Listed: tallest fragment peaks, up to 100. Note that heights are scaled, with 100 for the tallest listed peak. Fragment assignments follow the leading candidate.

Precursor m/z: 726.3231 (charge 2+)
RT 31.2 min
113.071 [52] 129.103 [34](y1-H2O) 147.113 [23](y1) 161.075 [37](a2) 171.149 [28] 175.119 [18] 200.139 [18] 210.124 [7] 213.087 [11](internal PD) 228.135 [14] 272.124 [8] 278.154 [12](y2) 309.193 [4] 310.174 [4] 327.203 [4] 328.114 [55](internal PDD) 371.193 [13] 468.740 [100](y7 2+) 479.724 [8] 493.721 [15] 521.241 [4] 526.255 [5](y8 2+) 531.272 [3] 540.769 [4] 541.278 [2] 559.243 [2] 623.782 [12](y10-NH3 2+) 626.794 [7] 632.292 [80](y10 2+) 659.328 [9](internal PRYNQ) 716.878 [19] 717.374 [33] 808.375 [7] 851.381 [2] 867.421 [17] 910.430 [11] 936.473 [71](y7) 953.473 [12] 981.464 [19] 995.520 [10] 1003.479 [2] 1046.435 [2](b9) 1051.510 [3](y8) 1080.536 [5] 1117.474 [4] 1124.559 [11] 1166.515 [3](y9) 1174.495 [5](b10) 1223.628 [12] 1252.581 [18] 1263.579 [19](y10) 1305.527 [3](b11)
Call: GMPDDPRYNQMK (near certain, 99%)
PTMs: none
Molecular formula: C60H94N18O20S2
Calculated monoisotopic mass: 1450.6333 Da
Explained intensity: 55%
Source protein: SWI/SNF-related matrix-associated actin-dependent regulator of chromatin subfamily A member 4 (Smarca4, Q3TKT4)
Protein positions: 83-94
Protein's organism: Mus musculus
Stretches of unproven order: G1-M2, P6-N9
Likely also present: QVVEKVETEYAR [z=2] - 175.119 y1, 228.135 b2, 327.203 b3, 867.421 y7, 995.520 y8, 1124.559 y9, 1223.628 y10

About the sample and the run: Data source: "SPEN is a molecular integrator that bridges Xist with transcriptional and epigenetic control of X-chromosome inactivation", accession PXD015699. Organism of origin: Mus musculus. Digestion enzyme: trypsin. MS instrument: Q Exactive HF-X | fragmentation: HCD.